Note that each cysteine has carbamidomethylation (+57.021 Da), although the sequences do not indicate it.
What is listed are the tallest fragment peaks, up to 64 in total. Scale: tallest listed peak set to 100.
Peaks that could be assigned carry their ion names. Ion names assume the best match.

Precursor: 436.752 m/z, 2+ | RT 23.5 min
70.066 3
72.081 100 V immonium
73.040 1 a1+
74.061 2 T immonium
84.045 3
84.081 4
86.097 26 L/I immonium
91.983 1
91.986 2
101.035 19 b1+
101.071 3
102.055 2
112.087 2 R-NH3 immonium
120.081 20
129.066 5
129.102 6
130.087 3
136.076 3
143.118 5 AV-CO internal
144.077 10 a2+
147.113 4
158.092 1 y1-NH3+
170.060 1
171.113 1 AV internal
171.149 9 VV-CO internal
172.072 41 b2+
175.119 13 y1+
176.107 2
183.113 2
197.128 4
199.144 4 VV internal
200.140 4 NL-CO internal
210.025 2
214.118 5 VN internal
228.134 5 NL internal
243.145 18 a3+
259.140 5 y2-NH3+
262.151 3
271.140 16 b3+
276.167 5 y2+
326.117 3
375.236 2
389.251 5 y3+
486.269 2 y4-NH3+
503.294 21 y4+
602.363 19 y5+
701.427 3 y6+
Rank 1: (+43.01)-GAVVNLTR
Estimated confidence: 85%
Modified residues: carbamylation on the N-terminus
Molecular formula: C36H65N13O12
Calculated mass: 871.4876 Da
Share of listed intensity explained: 82%
Cleavages seen: 7 of 7
Neutral mass: 871.489 Da
Order not shown by the fragments: none

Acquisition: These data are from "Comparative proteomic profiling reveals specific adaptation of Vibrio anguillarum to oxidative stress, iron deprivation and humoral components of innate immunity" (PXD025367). The sample was sourced from Vibrio anguillarum. Proteolysis was carried out with trypsin. Precursors were fragmented using HCD; instrument: Q Exactive.